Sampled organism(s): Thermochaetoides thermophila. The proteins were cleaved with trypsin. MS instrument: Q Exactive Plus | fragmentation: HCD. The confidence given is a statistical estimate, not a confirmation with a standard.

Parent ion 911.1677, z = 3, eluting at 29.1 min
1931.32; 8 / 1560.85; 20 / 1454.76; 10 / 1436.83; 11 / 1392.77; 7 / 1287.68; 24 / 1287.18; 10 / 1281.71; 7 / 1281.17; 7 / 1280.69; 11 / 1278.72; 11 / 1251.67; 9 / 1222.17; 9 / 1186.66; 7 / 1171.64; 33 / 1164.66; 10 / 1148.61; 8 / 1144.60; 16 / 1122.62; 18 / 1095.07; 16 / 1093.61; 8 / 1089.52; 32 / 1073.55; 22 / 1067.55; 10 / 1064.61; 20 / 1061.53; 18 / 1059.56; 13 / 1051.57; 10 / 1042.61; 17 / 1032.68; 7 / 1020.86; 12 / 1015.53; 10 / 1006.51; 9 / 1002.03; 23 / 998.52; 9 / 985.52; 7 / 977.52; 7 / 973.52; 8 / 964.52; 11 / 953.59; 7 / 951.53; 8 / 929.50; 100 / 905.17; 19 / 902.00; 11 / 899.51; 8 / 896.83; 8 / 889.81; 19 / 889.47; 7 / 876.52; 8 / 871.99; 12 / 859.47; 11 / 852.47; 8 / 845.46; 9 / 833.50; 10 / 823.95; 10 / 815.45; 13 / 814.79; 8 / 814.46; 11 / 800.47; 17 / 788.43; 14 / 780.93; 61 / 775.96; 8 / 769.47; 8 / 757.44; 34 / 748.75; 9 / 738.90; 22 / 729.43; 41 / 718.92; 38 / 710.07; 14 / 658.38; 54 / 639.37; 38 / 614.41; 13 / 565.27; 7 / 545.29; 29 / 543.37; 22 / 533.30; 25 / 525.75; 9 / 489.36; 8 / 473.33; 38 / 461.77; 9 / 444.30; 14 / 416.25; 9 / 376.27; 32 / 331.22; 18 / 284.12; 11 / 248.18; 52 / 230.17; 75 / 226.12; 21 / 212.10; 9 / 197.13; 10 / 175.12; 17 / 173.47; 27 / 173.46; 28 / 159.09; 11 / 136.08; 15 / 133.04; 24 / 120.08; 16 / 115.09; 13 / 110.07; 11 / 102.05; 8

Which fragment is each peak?
102.05 Imm-E
120.08 Imm-F
175.12 y1
230.17 cleaved tag
284.12 internal PAD
331.22 b1
444.30 b2
461.77 y5++
543.37 b3
565.27 y4
614.41 b4
639.37 y8++
729.43 b5
780.93 y11++
800.47 b6
845.46 y12++
902.00 y13++
905.17 parent-H2O+++
929.50 b7
1002.03 y15++
1042.61 b8
1051.57 y6
1059.56 y16++
1095.07 y17++
1144.60 y18++
1164.66 y7
1171.64 b9
1392.77 y9
1454.76 b12
1560.85 y11

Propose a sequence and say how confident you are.
[TMT6plex]-TIVADAEIEPADIIEK[TMT6plex]ENFR
Certainty: 99%

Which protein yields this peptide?
PAP-associated domain-containing protein (CTHT_0032240, G0S550, Chaetomium thermophilum), residues 253 to 272.

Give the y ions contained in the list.
y1, y4, y5, y6, y7, y8, y9, y11, y12, y13, y15, y16, y17 and y18.